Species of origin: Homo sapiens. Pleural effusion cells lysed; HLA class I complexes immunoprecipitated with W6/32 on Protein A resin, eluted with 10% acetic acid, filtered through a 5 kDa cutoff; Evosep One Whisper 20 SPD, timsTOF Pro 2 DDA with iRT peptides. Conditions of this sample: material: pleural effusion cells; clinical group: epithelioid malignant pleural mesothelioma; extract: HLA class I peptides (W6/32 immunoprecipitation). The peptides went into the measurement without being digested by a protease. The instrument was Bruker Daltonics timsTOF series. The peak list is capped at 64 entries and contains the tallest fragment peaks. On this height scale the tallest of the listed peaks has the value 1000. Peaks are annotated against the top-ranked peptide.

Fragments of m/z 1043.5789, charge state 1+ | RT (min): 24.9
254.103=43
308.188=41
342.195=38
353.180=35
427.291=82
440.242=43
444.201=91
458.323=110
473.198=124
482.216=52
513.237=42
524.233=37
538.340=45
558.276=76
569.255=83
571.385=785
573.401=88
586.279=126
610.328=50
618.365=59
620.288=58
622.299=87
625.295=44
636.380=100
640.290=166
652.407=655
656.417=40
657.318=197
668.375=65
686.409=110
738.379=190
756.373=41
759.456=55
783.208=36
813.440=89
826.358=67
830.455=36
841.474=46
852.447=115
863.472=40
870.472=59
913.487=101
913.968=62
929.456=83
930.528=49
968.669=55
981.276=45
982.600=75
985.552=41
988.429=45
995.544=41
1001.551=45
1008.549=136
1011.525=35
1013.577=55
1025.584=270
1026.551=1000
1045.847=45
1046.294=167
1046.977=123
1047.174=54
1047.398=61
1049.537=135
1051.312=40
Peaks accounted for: y(4) (458.323) | y(5) (571.385) | y(6) (686.409) | y(8) (830.455) | b(5) (473.198) | b(6) (586.279) | b(7) (657.318) | b(8) (756.373) | y(8)-NH3 (813.440) | b(6)-NH3 (569.255) | b(7)-NH3 (640.290) | b(8)-H2O (738.379) | b(9)-NH3 (852.447) | a(6) (558.276) | precursor-H2O (1025.584) | precursor-NH3 (1026.551)
Likeliest peptide: NVGSDIAVLR - confident
Modifications: none
Elemental formula: C44H78N14O15
Precursor mass error: -5.3 ppm
Taxon: Homo sapiens
Order not shown by the fragments: N1-V2, G3-S4, L9-R10